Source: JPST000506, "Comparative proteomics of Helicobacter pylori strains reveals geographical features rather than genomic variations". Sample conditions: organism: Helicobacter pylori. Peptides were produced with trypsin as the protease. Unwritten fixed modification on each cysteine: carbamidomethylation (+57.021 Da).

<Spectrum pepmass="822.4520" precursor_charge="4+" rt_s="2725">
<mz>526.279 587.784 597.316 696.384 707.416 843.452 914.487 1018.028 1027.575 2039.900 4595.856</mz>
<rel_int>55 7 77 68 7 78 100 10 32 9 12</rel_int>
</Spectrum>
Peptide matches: {"ISQDGNLTSMLRFMVAGVLILLAFVAFFGR": "60%"}
Precursor neutral mass: 3285.779 Da
What each peak is:
y(8): 914.487
y(7): 843.452
y(5): 597.316
y(6): 696.384
y(4): 526.279
y(9): 1027.575